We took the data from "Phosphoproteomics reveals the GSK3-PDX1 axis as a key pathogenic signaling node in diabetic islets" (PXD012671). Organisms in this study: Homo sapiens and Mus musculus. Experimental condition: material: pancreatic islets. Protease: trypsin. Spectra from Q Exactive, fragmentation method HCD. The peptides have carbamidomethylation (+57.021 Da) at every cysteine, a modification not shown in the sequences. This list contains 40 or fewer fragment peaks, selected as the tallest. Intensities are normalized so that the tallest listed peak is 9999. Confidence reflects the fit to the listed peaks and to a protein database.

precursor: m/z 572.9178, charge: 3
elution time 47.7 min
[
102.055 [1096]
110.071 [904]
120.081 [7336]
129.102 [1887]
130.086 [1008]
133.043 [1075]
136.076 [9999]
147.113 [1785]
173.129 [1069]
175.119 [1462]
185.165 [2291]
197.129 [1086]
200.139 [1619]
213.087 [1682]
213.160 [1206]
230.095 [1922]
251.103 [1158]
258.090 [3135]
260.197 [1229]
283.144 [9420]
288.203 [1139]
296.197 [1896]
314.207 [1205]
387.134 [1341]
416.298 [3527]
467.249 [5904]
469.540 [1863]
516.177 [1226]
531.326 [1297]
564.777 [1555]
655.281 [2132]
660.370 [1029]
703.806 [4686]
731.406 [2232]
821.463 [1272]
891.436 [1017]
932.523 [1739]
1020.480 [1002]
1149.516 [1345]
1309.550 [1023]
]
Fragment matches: 147.113 y1 +K; 416.298 y3 +LR; 531.326 y4 +D; 660.370 y5 +E; 731.406 y6 +A; 891.436 y7 +C; 1020.480 y8 +E; 1149.516 y9 +E; 1309.550 y10 +C; 655.281 y10++; 703.806 y11++ +P; 469.540 y11+++; 129.102 y1-H2O; 130.086 y1-NH3; 200.139 y3-NH3++; 283.144 a2; 230.095 internal PC-CO; 258.090 internal PC; 387.134 internal PCE; 516.177 internal PCEE; 102.055 imm(E); 120.081 imm(F); 133.043 imm(C(cam)); 136.076 imm(Y)
Match: FYPCEECAEDLRK
Probability correct: 0.95
Modified residues: only the fixed ones
Formula: C73H109N19O25S2
Monoisotopic mass: 1715.7283 Da
Precursor error: +1.9 ppm
Intensity explained: 70%
Cleavages seen: 10 of 12
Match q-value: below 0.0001
Observed mass: 1715.732 Da